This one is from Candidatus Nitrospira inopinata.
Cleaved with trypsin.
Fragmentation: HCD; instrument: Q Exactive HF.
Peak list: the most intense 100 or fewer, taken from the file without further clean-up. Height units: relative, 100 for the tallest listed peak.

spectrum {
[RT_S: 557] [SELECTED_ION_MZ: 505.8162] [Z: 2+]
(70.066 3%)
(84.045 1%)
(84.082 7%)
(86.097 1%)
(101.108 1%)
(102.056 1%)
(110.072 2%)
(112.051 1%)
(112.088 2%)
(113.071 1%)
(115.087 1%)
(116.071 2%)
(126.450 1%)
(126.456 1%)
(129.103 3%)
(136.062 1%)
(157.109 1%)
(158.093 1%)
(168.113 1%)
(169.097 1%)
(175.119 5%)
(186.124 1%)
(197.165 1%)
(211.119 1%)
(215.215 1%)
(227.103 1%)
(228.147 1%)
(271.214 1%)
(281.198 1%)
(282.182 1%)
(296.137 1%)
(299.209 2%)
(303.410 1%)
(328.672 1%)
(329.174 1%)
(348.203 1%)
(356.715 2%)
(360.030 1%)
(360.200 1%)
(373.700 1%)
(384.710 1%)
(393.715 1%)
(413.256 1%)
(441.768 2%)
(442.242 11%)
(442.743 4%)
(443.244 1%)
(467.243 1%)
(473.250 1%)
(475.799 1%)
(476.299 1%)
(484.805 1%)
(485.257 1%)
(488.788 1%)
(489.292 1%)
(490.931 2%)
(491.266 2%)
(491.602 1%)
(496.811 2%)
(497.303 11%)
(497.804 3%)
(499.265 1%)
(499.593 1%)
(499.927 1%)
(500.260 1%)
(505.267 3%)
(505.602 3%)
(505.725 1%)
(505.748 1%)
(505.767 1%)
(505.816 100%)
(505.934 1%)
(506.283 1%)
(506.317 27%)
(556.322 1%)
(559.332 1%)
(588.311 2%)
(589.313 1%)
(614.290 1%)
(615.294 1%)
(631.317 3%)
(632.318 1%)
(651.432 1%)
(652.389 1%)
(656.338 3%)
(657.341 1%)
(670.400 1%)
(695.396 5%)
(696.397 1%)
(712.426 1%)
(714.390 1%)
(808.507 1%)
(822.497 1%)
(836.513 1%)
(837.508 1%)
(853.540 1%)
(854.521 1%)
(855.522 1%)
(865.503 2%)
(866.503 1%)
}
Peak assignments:
175.119	y1
360.200	y3
712.426	y6
356.715	y6(2+)
413.256	y7(2+)
441.768	y8(2+)
186.124	b2
299.209	b3
651.432	b6
836.513	b8
157.109	y1-H2O
158.093	y1-NH3
695.396	y6-NH3
348.203	y6-NH3(2+)
865.503	y8-NH3
168.113	b2-H2O
169.097	b2-NH3
281.198	b3-H2O
282.182	b3-NH3
101.108	a1
271.214	a3
496.811	parent-H2O(2+)
497.303	parent-NH3(2+)
505.816	parent(2+)
70.066	imm. P
84.045	imm. Q-NH3
84.082	imm. K-NH3
86.097	imm. L/I
112.088	imm. R-NH3
497.804	parent-NH3(2+) iso1
506.317	parent(2+) iso1
696.397	y6-NH3 iso1
866.503	y8-NH3 iso1
Leading candidate: KGLPVRGQR - secure
Modified residues: none
Formula: C43H79N17O11
Error: +3.3 ppm
Protein: Small ribosomal subunit protein uS13 (rpsM, A0A0S4KUC8)
Organism: Candidatus Nitrospira
Neutral mass: 1009.618 Da
Residues whose order the peaks leave open: P4-R6, G7-Q8